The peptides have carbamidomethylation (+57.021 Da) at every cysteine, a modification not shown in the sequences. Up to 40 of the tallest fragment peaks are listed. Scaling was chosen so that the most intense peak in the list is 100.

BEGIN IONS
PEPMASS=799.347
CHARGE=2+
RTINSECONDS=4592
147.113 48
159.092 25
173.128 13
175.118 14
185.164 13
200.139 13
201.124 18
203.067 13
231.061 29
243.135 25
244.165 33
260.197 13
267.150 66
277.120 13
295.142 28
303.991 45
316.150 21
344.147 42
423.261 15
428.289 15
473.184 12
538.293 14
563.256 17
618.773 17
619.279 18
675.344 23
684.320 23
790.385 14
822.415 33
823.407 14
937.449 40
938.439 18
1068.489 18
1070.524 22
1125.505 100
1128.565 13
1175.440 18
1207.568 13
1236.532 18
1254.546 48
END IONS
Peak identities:
- y1, 147.113
- y2, 260.197
- y3, 423.261
- y4, 538.293
- y5, 675.344
- y6, 822.415
- y7, 937.449
- y8, 1068.489
- y9, 1125.505
- y9(2+), 563.256
- y10, 1254.546
- y11(2+), 684.320
- b2, 231.061
- b3, 344.147
- b4, 473.184
- b10, 1175.440
- y10-18, 1236.532
- y10-18(2+), 618.773
- a2, 203.067
- a3, 316.150
- internal LE, 243.135
- y10-18(2+) isotope, 619.279
ID: DDLEGMDFHDYLK
Assignment confidence: high
Modified residues: none; Molecular formula: C70H100N16O25S; Explained intensity: 61%; Bond coverage: 11 of 12; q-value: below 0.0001; Protein match: AIG1-type G domain-containing protein (LOC768255, A0A3Q1MAF9); Protein positions: 149-161

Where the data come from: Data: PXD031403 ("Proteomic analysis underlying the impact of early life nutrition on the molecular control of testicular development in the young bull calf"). The material is from Bos taurus. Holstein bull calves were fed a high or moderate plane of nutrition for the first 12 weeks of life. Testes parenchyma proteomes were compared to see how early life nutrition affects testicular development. Proteins were subjected to digestion with trypsin. Spectra from Q Exactive, fragmentation method HCD.